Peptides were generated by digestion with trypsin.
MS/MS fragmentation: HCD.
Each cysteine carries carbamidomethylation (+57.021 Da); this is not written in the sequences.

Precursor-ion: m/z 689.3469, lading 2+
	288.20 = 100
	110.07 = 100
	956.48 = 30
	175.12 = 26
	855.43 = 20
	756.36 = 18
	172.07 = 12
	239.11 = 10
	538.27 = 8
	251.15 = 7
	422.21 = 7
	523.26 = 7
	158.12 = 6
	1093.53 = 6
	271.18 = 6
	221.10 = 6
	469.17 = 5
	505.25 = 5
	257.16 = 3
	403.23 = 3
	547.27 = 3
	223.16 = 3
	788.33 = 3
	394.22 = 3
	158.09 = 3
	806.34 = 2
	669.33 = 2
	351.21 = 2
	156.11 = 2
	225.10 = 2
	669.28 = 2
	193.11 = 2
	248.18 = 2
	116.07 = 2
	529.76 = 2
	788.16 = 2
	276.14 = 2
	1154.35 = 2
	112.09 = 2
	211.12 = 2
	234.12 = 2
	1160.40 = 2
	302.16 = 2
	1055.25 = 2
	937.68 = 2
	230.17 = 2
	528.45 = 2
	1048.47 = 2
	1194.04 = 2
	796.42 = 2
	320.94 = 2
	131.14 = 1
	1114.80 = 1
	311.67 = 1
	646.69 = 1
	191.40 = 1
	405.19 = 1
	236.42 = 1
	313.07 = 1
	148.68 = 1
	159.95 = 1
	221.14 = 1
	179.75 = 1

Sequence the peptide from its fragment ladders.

Precursor: m/z 689.3469; charge: 2+; neutral mass: 1376.679 Da.

We read the y series from the C-terminus, starting from water plus a proton (19.018):
y1 175.12: +156.10 = R
y2 288.20: +113.08 = L/I
y3 403.23: +115.03 = D
y5 669.33: +266.10 = a gap that may be E + H (this step gives no order)
y6 756.36: +87.03 = S
y7 855.43: +99.07 = V
y8 956.48: +101.05 = T
y9 1093.53: +137.05 = H
From the final y ion to the whole peptide (MH+): 284.16 = a gap that may be Q + R (this step gives no order)

Reading the b ions from the N-terminus, with a proton (1.007) as the start:
b2 172.07: +171.06 = a gap that may be G + N (this step gives no order)
b4 422.21: +250.14 = a gap that may be H + L/I (this step gives no order)
b5 523.26: +101.05 = T

Joining the ladders at b 172.07 and y 1093.53: 113.09 = L/I

Combined: [gap 171.06]LHTVS[gap 266.10]DLR. These steps give only the mass of each gap. Any L could be I.

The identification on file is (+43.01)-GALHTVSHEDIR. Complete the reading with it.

(+43.01)-GA accounts for the 171.06 gap (calc. 171.064).
HE accounts for the 266.10 gap (calc. 266.102).
Whole peptide: calculated 1376.680 Da, measured 1376.679.

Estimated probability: 0.99
Identified fragments: 288.20 is y2 | 110.07 is immonium H | 956.48 is y8 | 175.12 is y1 | 855.43 is y7 | 756.36 is y6 | 172.07 is b2 | 239.11 is HT internal | 538.27 is y9-18(2+) | 251.15 is LH internal | 422.21 is b4 | 523.26 is b5 | 1093.53 is y9 | 271.18 is y2-17 | 221.10 is HT-18 internal | 469.17 is SHED internal | 505.25 is b5-18 | 257.16 is a3 | 403.23 is y3 | 547.27 is y9(2+) | 223.16 is LH-28 internal | 394.22 is a4 | 158.09 is y1-17 | 669.33 is y5 | 225.10 is SH internal | 112.09 is immonium R-17 | 211.12 is HT-28 internal | 311.67 is b6(2+)